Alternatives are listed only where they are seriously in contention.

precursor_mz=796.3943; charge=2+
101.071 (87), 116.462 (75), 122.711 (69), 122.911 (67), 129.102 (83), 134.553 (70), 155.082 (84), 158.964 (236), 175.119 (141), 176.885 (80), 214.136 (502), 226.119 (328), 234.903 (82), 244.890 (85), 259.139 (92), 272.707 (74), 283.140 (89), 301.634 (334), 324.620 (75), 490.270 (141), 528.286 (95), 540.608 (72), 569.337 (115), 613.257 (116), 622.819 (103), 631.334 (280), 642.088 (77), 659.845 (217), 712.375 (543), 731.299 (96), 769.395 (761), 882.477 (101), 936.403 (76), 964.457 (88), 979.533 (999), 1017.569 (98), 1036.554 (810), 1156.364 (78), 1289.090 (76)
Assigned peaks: 175.119 [y1], 528.286 [y6], 712.375 [y8], 769.395 [y9], 882.477 [y10], 979.533 [y11], 490.270 [y11(2+)], 1036.554 [y12], 631.334 [y14(2+)], 659.845 [y15(2+)], 613.257 [b7], 622.819 [y14-NH3(2+)], 155.082 [internal-GP], 226.119 [internal-PQ], 283.140 [internal-GPQ], 101.071 [immonium Q]
Top hit: GESGPQGPLGPSGPAGAR, 0.99
Monoisotopic mass: 1590.7750 Da | Cleavages seen: 9 of 17 | Measured neutral mass: 1590.774 Da

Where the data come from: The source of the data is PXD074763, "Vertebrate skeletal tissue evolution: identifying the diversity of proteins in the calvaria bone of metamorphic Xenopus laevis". The sample comes from Xenopus laevis. Digestion was done with trypsin. Instrument: Q Exactive HF-X (fragmentation by HCD).